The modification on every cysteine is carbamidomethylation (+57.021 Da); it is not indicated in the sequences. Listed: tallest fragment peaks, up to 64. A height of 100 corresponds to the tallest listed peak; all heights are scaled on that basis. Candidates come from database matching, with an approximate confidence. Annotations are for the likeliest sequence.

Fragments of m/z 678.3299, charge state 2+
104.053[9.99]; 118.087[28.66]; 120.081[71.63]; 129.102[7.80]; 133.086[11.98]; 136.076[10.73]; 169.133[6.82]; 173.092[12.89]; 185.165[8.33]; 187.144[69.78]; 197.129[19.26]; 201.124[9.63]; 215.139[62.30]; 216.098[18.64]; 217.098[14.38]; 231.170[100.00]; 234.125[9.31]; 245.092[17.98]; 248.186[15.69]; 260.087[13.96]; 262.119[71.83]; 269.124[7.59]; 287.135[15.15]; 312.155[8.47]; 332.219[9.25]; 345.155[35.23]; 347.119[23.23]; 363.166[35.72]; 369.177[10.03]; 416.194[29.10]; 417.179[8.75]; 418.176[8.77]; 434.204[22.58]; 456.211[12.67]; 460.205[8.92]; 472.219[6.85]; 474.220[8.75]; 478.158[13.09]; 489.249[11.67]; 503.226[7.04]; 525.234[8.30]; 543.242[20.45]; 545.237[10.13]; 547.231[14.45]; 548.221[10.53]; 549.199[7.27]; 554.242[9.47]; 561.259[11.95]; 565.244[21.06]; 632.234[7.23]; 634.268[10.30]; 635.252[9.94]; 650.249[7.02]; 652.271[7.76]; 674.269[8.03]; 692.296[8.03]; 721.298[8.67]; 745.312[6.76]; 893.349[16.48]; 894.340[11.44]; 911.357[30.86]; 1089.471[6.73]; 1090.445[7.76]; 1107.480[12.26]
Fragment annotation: 104.053 imm M, 118.087 y1, 120.081 imm F, 173.092 internal TA, 187.144 internal IT-CO, 197.129 internal IT-H2O, 215.139 internal IT, 216.098 internal NT, 231.170 y2, 234.125 a2, 245.092 b2-NH3, 260.087 internal SGD, 262.119 b2, 269.124 internal NTA-H2O, 287.135 internal NTA, 332.219 y3, 345.155 b3-H2O, 347.119 internal SSGD, 363.166 b3, 416.194 b4-H2O, 417.179 b4-NH3, 418.176 internal NTAM, 434.204 b4, 547.231 b5-H2O, 548.221 b5-NH3, 565.244 b5, 634.268 b6-H2O, 635.252 b6-NH3, 652.271 b6, 721.298 b7-H2O, 893.349 b9-H2O, 911.357 b9, 1107.480 b11-H2O
Putative peptide: FNTAMSSGDITLV
Estimated probability: 99%
Also possible: none in contention
Mods: none; Elemental formula: C58H94N14O21S; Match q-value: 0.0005; Species: Marchantia polymorpha; Residues the ladder does not order: F1-N2, S7-D9

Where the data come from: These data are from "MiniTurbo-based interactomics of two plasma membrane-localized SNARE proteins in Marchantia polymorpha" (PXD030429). The sample was taken from Marchantia polymorpha. The study sets up miniTurbo-based proximity biotin labelling in the liverwort Marchantia polymorpha, using the plasma membrane SNARE proteins MpSYP12A and MpSYP13B as baits. Streptavidin pulldowns are compared with a Myc co-immunoprecipitation approach to identify candidate interactors of each SNARE. Proteolysis: trypsin. Fragmentation by HCD; spectra measured on Q Exactive.